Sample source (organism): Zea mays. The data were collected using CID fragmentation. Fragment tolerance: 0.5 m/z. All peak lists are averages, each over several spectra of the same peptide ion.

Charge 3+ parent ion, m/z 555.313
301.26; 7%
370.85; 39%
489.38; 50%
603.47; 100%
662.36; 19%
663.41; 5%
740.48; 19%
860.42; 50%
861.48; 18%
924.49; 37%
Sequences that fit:
1) (tmt)-M(ox)GVEVYHNLK(tmt) (90%)
PTMs: a TMT 6/10/11-plex tag on the N-terminus, oxidation on M1 and a TMT 6/10/11-plex tag on K10; Monoisotopic mass: 1662.9169 Da; Share of listed intensity explained: 78%; Bond coverage: 4 of 9; Protein's organism: Zea mays; Order not fixed by the main ion series: M1-E4, V5-Y6, L9-K10
What each peak is: 489.38 -> y2, 603.47 -> y3, 740.48 -> y4, 370.85 -> y4++, 662.36 -> b4, 924.49 -> b6, 663.41 -> b4 13C